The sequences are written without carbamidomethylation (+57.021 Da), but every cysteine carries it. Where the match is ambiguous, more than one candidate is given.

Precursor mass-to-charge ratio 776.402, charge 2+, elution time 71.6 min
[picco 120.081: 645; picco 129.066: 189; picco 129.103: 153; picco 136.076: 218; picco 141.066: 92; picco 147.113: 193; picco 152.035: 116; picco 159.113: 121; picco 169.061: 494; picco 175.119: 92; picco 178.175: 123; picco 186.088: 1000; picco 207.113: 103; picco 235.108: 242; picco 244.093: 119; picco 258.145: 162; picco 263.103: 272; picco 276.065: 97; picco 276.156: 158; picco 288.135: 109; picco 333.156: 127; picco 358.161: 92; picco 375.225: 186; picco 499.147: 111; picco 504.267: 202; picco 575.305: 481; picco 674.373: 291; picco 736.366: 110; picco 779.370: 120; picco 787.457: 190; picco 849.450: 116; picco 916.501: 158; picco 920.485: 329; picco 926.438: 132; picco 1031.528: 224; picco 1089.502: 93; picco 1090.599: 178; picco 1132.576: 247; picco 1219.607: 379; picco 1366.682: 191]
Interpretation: FDAGAGIALNDNFVK
Posterior probability: 0.90
Other contenders: none found
Modified residues: none | Calculated monoisotopic mass: 1550.7729 Da | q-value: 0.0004 | Precursor neutral mass: 1550.789 Da | Residues whose order the peaks leave open: F1-D2, A3-A5, G6-I7, N10-V14
Matched peaks: y(1) = 147.11; y(6) = 736.37; y(7) = 849.45; y(8) = 920.49; y(10) = 1090.60; b(2) = 263.10; y(1)-H2O = 129.10; a(2) = 235.11; internal GAG = 186.09; internal DAG = 244.09; immonium F = 120.08

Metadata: Sample details: organism: Mus musculus; material: brain; treatment: sialidase. The proteins underwent trypsin digestion. Spectra from Orbitrap Fusion Lumos, fragmentation method HCD.